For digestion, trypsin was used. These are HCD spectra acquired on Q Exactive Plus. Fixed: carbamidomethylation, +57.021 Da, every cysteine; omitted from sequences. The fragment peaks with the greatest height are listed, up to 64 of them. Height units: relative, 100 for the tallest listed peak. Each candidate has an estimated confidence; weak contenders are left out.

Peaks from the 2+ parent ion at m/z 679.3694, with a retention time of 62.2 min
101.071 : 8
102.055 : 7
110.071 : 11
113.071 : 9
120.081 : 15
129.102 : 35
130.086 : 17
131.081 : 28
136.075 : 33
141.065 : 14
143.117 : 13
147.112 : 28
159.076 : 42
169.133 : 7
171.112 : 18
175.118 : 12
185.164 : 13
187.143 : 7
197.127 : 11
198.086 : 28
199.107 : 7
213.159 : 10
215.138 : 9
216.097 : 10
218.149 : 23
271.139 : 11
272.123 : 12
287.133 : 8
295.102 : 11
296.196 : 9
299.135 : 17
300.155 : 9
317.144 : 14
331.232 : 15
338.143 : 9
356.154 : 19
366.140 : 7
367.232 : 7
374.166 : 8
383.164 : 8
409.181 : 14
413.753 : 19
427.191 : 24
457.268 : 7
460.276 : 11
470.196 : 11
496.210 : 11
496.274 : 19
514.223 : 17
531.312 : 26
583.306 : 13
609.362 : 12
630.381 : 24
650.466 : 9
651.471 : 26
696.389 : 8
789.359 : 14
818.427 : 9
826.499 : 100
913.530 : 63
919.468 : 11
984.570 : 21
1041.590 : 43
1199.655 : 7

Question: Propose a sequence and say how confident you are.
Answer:
#1 GTGTGASPVVAEIAK - 0.99

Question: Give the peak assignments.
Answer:
826.499 y8
913.530 y9
1041.590 y11
159.076 b2
129.102 y1-H2O
198.086 b3-H2O
131.081 a2
147.112 y1
531.312 y5
427.191 b6-H2O
630.381 y6
218.149 y2
984.570 y10
496.274 int PVVAE
413.753 y8++
356.154 b5-H2O
171.112 int VA
299.135 b4-H2O
130.086 y1-NH3
514.223 b7-H2O
331.232 y3
317.144 b4
141.065 b2-H2O
143.117 int VA-CO
609.362 int PVVAEI
460.276 y4
197.127 int PV
216.097 b3
296.196 int PVV
300.155 int VAE
374.166 b5
287.133 int GTGA
169.133 int PV-CO
367.232 int PVVA
102.055 imm(E)
1199.655 y13
457.268 y9++